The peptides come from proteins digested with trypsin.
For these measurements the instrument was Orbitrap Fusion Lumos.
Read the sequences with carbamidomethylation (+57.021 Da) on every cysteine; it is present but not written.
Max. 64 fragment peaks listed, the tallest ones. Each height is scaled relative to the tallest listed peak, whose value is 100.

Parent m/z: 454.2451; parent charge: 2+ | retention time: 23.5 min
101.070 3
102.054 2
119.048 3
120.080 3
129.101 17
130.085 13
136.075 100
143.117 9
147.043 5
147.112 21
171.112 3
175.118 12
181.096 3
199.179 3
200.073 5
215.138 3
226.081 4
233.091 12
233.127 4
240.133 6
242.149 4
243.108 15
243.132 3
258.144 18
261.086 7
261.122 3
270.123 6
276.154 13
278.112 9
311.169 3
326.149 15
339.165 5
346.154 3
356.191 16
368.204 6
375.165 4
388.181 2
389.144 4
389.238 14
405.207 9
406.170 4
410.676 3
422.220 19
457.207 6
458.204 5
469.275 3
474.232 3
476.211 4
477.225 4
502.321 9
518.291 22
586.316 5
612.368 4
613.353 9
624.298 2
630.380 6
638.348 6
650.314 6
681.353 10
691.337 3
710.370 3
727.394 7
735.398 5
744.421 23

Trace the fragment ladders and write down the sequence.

The neutral mass is 906.476 Da for the 2+ precursor at m/z 454.2451.

y series | from C-terminus | start H2O + H+ (19.018):
y1 147.112: +128.094 = K
y2 276.154: +129.042 = E
y3 389.238: +113.084 = L/I
y4 502.321: +113.083 = L/I
y5 630.380: +128.059 = Q
y6 744.421: +114.041 = N
End of the y ladder to MH+: 163.06 = Y

b ladder (N-terminus first), start = proton (1.007):
b2 278.112: +277.105 = a gap, perhaps N + Y
b3 406.170: +128.058 = Q

This spectrum was matched to YNQLIEK, which has a computed mass of 906.481 Da. The masses do not tell L from I, so that choice is not read from the ladders.

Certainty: 0.99
Assigned peaks:
ion	m/z
Imm-Y	136.075
y6	744.421
y1	147.112
y2-H2O	258.144
y1-H2O	129.101
internal NQL	356.191
internal NQ	243.108
y3	389.238
y1-NH3	130.085
y2	276.154
y4	502.321
y5-NH3	613.353
b2	278.112
y6-NH3	727.394
b2-NH3	261.086
y5	630.380
b3	406.170
y5-H2O	612.368
b3-NH3	389.144
internal QL	242.149
Imm-Q	101.070
internal IE	243.132
internal NQLI	469.275
internal IE-CO	215.138
Imm-E	102.054